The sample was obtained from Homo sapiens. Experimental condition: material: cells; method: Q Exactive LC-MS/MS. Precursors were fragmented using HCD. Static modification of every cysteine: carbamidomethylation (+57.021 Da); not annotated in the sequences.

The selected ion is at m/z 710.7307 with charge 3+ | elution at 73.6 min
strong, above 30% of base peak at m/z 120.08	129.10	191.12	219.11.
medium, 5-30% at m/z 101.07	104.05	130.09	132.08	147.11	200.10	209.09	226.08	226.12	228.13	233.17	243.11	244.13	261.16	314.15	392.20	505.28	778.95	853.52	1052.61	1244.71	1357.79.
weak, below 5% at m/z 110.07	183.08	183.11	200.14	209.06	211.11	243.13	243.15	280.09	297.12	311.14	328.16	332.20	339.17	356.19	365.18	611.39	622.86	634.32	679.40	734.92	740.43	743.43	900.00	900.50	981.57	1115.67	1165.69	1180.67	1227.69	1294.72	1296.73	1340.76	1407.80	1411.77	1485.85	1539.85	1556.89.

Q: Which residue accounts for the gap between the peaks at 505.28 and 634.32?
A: The gap is 129.04, which matches glutamate (E), residue mass 129.04.

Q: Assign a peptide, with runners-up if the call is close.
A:
* AFLNQAQIEVRLLELMNK 99%

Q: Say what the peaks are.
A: 101.07 imm Q; 104.05 imm M; 120.08 imm F; 129.10 y1-H2O; 130.09 y1-NH3; 147.11 y1; 191.12 a2; 200.10 internal QA; 200.14 internal LN-CO; 219.11 b2; 228.13 internal LN; 243.11 internal NQ; 243.13 internal IE; 243.15 y2-H2O; 244.13 y2-NH3; 261.16 y2; 314.15 internal NQA; 328.16 internal QAQ; 332.20 b3; 356.19 internal LNQ; 392.20 y3; 505.28 y4; 622.86 y10^2+; 634.32 y5; 679.40 y11^2+; 734.92 y12-NH3^2+; 743.43 y12^2+; 778.95 y13^2+; 900.00 y15^2+; 900.50 y15^2+ isotope; 1115.67 y9; 1227.69 y10-NH3; 1244.71 y10; 1340.76 y11-NH3; 1357.79 y11; 1485.85 y12; 1539.85 y13-NH3; 1556.89 y13

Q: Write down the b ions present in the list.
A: b2 and b3.

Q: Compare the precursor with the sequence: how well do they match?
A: The computed m/z is 710.7295; the error is therefore +1.7 ppm.

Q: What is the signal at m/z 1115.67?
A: The annotation at m/z 1115.67 is y9, which stands for the last 9 residues (VRLLELMNK), charge 1+.

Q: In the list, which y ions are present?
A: y1, y2, y3, y4, y5, y9, y10, y11, y12, y13 and y15.